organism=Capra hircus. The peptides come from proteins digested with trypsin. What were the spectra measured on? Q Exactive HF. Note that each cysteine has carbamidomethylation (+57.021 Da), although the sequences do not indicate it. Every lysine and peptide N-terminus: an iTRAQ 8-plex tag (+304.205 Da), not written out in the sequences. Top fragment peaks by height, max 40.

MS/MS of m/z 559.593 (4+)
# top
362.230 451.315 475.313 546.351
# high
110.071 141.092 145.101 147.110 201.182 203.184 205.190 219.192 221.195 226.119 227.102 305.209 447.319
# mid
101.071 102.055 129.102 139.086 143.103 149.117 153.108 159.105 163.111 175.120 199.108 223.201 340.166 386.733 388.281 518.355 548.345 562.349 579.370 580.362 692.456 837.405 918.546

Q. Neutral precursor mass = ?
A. 2234.343 Da, i.e. (m/z − 1.00728) × 4.

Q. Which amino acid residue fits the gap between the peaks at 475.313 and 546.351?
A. Gap: 71.038 | Match: alanine (A) | Residue mass: 71.037

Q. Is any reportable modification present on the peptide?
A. No modification to report.

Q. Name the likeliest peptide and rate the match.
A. GLAPQNKPELQK
Confidence in the match: very high, 99%
Runners-up: none in contention

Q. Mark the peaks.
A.
451.315 y1
579.370 y2
692.456 y3
918.546 y5
362.230 b1
475.313 b2
546.351 b3
562.349 y2-NH3
447.319 a2
518.355 a3
101.071 Q immonium
102.055 E immonium
305.209 cleaved tag